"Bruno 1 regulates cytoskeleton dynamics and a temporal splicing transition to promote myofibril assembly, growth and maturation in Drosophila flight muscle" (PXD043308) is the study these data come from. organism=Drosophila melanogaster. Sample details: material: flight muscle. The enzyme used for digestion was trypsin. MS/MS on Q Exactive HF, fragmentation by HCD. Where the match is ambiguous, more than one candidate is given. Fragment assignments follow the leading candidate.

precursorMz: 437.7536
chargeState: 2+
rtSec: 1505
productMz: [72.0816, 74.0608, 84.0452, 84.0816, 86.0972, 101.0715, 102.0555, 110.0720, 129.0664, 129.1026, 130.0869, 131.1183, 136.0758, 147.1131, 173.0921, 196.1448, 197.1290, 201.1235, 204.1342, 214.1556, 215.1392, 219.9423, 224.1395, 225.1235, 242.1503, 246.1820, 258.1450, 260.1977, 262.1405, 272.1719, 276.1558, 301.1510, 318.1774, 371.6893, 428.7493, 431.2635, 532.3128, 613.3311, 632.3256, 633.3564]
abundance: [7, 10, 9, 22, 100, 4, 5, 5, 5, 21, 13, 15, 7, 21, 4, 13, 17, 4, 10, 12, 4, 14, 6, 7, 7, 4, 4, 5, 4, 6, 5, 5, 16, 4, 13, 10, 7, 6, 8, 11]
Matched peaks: 147.11: y1 +K, 204.13: y2 +G, 318.18: y3 +N, 431.26: y4 +I, 532.31: y5 +T, 633.36: y6 +T, 242.15: b2 +QL, 129.10: y1-H2O, 130.09: y1-NH3, 301.15: y3-NH3, 258.15: y5-NH3++, 224.14: b2-H2O, 225.12: b2-NH3, 101.07: a1, 214.16: a2, 428.75: parent-H2O++, 197.13: int LT-H2O, 215.14: int LT, 74.06: Imm-T, 84.05: Imm-Q-NH3, 84.08: Imm-K-NH3, 86.10: Imm-L/I
Shortlist:
* QLTTINGK: 0.99
Theoretical neutral mass: 873.4920 Da
Mass error: +0.8 ppm
Share of listed intensity explained: 73%
Backbone bonds with an ion: 6 of 7
Taxon: Drosophila melanogaster
Measured neutral mass: 873.493 Da